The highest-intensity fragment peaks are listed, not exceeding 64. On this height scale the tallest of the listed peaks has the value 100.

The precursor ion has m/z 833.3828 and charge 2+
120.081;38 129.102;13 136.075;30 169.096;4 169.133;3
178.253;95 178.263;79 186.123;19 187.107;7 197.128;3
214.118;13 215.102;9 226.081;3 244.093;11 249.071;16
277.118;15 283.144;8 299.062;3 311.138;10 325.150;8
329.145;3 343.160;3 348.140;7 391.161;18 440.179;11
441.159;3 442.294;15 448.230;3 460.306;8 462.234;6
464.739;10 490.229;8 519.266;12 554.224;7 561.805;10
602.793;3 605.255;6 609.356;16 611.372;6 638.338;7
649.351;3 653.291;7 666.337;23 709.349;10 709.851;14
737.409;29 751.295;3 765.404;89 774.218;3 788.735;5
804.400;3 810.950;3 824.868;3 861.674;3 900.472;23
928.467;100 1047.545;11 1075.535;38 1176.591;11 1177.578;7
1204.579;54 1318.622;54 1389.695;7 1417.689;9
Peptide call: SRGFAFVYFENVDD
Chance of being right: 0.99
Precursor error: +2.4 ppm
Explained intensity: 71%
Bond coverage: 9 of 13
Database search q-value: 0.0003
Protein: Transformer-2 protein homolog beta (TRA2B, P62995)
Position in protein: 158-171
Residues whose order the peaks leave open: S1-F4
Fragment ions: imm F 120.081, imm Y 136.075, NV-CO internal 186.123, VD-CO internal 187.107, NV internal 214.118, VD internal 215.102, EN-H2O internal 226.081, EN internal 244.093, y2 249.071, FE internal 277.118, YF-CO internal 283.144, YF internal 311.138, ENV-H2O internal 325.150, NVD internal 329.145, ENV internal 343.160, y3 348.140, FEN internal 391.161, YFE internal 440.179, b4 448.230, b8++ 464.739, FENV internal 490.229, b5 519.266, YFEN internal 554.224, b10++ 602.793, a6 638.338, b6 666.337, b12++ 709.349, b12++ M+1 709.851, a7 737.409, b7 765.404, parent-NH3++ 824.868, a8 900.472, b8 928.467, a9 1047.545, b9 1075.535, a10 1176.591, b10 1204.579, b11 1318.622, a12 1389.695, b12 1417.689

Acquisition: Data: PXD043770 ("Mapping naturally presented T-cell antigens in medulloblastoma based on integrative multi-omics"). Sample origin: Homo sapiens. Conditions of this sample: material: brain tumor tissue; clinical group: medulloblastoma; extract: HLA class II immunoprecipitation (Tü39 and L243). Digestion: none; peptides measured without protease treatment. MS2 spectra: HCD, acquired on Orbitrap Fusion Lumos.